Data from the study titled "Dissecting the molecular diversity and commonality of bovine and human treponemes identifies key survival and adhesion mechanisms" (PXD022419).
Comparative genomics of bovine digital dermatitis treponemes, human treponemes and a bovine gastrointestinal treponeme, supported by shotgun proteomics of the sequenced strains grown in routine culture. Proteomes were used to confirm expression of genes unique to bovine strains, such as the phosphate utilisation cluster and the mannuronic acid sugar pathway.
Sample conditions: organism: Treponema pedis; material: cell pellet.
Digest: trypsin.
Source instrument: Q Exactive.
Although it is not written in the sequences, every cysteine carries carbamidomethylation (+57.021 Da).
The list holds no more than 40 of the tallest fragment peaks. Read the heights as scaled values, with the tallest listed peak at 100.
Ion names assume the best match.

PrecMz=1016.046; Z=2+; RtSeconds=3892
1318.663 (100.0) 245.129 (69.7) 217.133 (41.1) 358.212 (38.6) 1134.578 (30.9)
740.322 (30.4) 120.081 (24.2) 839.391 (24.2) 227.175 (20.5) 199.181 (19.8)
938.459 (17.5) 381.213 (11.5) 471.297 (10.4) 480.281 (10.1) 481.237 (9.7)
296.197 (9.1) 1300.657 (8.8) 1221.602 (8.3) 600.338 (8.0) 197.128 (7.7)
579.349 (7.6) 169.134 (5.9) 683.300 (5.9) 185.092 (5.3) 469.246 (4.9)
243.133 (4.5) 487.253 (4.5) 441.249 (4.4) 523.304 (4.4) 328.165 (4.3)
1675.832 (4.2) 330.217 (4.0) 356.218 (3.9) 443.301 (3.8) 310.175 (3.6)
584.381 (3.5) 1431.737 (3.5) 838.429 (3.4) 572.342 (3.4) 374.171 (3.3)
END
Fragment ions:
- imm F, 120.081
- int(PV-CO), 169.134
- int(PS), 185.092
- int(PV), 197.128
- a2, 199.181
- int(PF-CO), 217.133
- b2, 227.175
- int(LE), 243.133
- int(PF), 245.129
- int(PVV), 296.197
- y2, 310.175
- b3, 356.218
- int(PFL), 358.212
- int(EPF), 374.171
- int(PSPV), 381.213
- int(PSPVV), 480.281
- y4, 481.237
- int(LEPF), 487.253
- a5, 572.342
- int(PSPVVV), 579.349
- b5, 600.338
- y6, 683.300
- y7, 740.322
- y16²⁺, 838.429
- y8, 839.391
- y9, 938.459
- y11, 1134.578
- y12, 1221.602
- y13-H2O, 1300.657
- y13, 1318.663
- y14, 1431.737
Best candidate: ILEPFLPSPVVVGSDGNYK
Reliability: very high, 99%
Molecular formula: C95H147N21O28
Calculated monoisotopic mass: 2030.0724 Da
Intensity explained: 93%
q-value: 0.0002
Neutral mass: 2030.077 Da
Order not fixed by the main ion series: P4-F5, P9-V10, S14-D15, G16-N17, Y18-K19